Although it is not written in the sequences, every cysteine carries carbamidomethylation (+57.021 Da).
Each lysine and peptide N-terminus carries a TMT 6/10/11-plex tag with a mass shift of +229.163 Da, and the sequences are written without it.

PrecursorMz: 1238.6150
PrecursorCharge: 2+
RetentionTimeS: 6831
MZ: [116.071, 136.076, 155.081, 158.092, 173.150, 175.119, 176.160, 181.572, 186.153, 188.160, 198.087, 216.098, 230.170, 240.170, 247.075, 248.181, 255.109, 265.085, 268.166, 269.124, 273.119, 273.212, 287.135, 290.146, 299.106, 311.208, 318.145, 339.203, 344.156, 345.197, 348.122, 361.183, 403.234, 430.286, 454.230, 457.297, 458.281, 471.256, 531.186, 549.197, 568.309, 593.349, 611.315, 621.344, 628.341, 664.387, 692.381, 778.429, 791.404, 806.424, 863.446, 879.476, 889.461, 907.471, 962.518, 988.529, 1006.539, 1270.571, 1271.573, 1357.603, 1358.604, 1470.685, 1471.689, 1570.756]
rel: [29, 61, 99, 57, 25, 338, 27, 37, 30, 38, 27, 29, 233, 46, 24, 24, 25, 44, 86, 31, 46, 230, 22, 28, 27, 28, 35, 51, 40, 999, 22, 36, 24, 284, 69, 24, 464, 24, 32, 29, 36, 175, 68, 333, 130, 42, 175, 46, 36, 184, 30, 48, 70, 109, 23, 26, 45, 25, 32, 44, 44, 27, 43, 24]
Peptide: DLYANTVLSGGTTM[Dioxidation]YPGIADR
ID confidence: 0.45
Runners-up: DLYANTVLSGGTTM[Dioxidation]YPGLADR, 0.45
Leucine and isoleucine cannot be told apart here.
Precursor neutral mass: 2475.215 Da
Peak annotations, taking the likeliest candidate: {"175.119": "y1", "290.146": "y2", "361.183": "y3", "628.341": "y6", "791.404": "y7", "1270.571": "y12", "1357.603": "y13", "1470.685": "y14", "345.197": "b1", "458.281": "b2", "621.344": "b3", "692.381": "b4", "806.424": "b5", "907.471": "b6", "1006.539": "b7", "158.092": "y1-NH3", "273.119": "y2-NH3", "344.156": "y3-NH3", "611.315": "y6-NH3", "889.461": "b6-H2O", "988.529": "b7-H2O", "430.286": "a2", "593.349": "a3", "664.387": "a4", "778.429": "a5", "879.476": "a6", "155.081": "int(PG)", "198.087": "int(NT-H2O)", "216.098": "int(NT)", "247.075": "int(TM[Dioxidation]-H2O)", "265.085": "int(TM[Dioxidation])", "268.166": "int(PGI)", "269.124": "int(ANT-H2O)", "287.135": "int(ANT)", "318.145": "int(YPG)", "339.203": "int(PGIA)", "454.230": "int(PGIAD)", "136.076": "imm Y", "230.170": "intact tag", "1271.573": "y12 13C", "1358.604": "y13 13C", "1471.689": "y14 13C"}

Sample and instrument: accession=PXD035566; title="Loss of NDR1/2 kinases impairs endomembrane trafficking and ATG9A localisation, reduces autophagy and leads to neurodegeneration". This one is from Mus musculus. Sample details: strain: C57BL/6J background; material: hippocampus; time: postnatal day 20; extract: total proteome (phospho-enrichment flow-through), high-pH reversed-phase fraction; tmt mix: 5 control and 5 Ndr1/2 double knockout hippocampi; fraction: high-pH fraction 4. Digest: trypsin. Run on Orbitrap Eclipse, fragmented with HCD.